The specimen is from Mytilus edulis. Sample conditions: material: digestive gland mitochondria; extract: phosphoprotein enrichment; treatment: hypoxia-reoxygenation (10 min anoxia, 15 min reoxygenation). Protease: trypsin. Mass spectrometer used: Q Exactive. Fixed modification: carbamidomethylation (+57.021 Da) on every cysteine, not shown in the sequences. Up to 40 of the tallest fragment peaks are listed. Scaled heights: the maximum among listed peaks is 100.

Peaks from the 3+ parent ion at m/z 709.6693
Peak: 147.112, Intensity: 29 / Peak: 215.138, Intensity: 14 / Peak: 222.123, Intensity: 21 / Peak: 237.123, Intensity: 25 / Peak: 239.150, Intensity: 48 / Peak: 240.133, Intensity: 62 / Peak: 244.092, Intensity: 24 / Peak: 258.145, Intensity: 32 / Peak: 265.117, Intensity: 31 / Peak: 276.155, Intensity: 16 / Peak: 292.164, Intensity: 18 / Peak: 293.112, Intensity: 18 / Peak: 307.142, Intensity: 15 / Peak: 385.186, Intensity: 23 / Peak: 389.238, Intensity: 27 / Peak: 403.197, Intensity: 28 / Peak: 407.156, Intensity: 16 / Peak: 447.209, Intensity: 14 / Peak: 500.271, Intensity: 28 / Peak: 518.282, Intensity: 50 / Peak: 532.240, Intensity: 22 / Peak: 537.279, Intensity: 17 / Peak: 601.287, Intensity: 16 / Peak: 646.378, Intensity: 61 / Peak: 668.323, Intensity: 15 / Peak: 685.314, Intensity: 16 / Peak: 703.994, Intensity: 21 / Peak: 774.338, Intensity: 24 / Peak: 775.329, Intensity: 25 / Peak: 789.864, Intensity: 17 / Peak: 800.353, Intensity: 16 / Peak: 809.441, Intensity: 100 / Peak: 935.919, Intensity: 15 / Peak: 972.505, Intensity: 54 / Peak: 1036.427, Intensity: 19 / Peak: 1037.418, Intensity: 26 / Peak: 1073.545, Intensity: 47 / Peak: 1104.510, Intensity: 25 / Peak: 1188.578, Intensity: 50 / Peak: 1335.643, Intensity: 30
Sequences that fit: {"QKYENEFDTYYKELEK": "confident"}
Molecular formula: C97H139N21O33 | Theoretical neutral mass: 2125.9844 Da | Precursor error: +0.8 ppm | Intensity explained: 86% | Backbone bonds with an ion: 12 of 15 | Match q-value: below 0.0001 | Protein match: LMAN1 (MEDL_54043, A0A8S3U7N4) | Location: 263-278 | Taxon: Mytilus edulis | Measured neutral mass: 2125.986 Da | Order not fixed by the main ion series: Q1-K2, Y3-E4, N5-E6
Fragment matches: y1 = 147.112, y2 = 276.155, y3 = 389.238, y4 = 518.282, y5 = 646.378, y6 = 809.441, y7 = 972.505, y8 = 1073.545, y8²⁺ = 537.279, y9 = 1188.578, y10 = 1335.643, y10²⁺ = 668.323, y12²⁺ = 789.864, y14²⁺ = 935.919, y2-H2O = 258.145, y4-H2O = 500.271, b2-H2O = 239.150, b2-NH3 = 240.133, b3-NH3 = 403.197, b4-NH3 = 532.240, b6-H2O = 774.338, b6-NH3 = 775.329, b8-H2O = 1036.427, b8-NH3 = 1037.418, precursor-NH3³⁺ = 703.994, internal-TY-CO = 237.123, internal-EN = 244.092, internal-TY = 265.117, internal-KY = 292.164, internal-YE = 293.112, internal-YEN = 407.156